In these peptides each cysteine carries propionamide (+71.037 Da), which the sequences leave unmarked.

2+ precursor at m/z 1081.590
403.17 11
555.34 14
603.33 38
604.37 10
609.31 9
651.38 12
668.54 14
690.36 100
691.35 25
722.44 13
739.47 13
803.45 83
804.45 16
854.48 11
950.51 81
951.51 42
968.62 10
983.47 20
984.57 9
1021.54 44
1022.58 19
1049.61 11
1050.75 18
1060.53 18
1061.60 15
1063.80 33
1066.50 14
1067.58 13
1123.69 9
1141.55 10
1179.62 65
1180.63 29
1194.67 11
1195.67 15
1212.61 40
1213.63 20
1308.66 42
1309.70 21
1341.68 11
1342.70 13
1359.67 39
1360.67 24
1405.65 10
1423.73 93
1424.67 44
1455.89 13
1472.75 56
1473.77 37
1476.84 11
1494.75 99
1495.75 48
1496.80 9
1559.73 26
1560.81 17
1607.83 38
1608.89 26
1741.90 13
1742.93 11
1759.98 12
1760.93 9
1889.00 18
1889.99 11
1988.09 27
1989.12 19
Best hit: IITNLLADETGAFLSSLEVR
Conf.: 99%
Elemental formula: C96H160N24O32
Cleavages seen: 14 of 19
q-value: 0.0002
Neutral mass: 2161.165 Da
Stretches of unproven order: T3-L5, T10-G11, S16-L17
Ions assigned: 403.17 is y_3 | 555.34 is b_5 | 603.33 is y_5 | 604.37 is y_5 M+1 | 651.38 is b_6-NH3 | 668.54 is b_6 | 690.36 is y_6 | 691.35 is y_6 M+1 | 722.44 is b_7-NH3 | 739.47 is b_7 | 803.45 is y_7 | 854.48 is b_8 | 950.51 is y_8 | 951.51 is y_8 M+1 | 968.62 is y_18(2+) | 983.47 is b_9 | 984.57 is b_9 M+1 | 1021.54 is y_9 | 1022.58 is y_9 M+1 | 1060.53 is y_10-H2O | 1061.60 is y_10-H2O M+1 | 1066.50 is b_10-H2O | 1141.55 is b_11 | 1179.62 is y_11 | 1180.63 is y_11 M+1 | 1194.67 is b_12-H2O | 1195.67 is b_12-NH3 | 1212.61 is b_12 | 1213.63 is b_12 M+1 | 1308.66 is y_12 | 1309.70 is y_12 M+1 | 1341.68 is b_13-H2O | 1342.70 is b_13-NH3 | 1359.67 is b_13 | 1360.67 is b_13 M+1 | 1405.65 is y_13-H2O | 1423.73 is y_13 | 1424.67 is y_13 M+1 | 1472.75 is b_14 | 1473.77 is b_14 M+1 | 1494.75 is y_14 | 1495.75 is y_14 M+1 | 1559.73 is b_15 | 1560.81 is b_15 M+1 | 1607.83 is y_15 | 1608.89 is y_15 M+1 | 1741.90 is b_17-H2O | 1759.98 is b_17 | 1760.93 is b_17 M+1 | 1889.00 is b_18 | 1889.99 is b_18 M+1 | 1988.09 is b_19 | 1989.12 is b_19 M+1

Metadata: Sample conditions: run type: fraction series; organism: Methanosaeta and Candidatus Velamenicoccus archaeovorus (enrichment culture); material: cells; medium: methanogenic medium with limonene as carbon source; extract: 10 000 S pellet (10kS cells); fraction: gel slice 02. Enzyme: trypsin. Instrument: LTQ Orbitrap Velos, CID. Fragment tolerance: 0.5 m/z.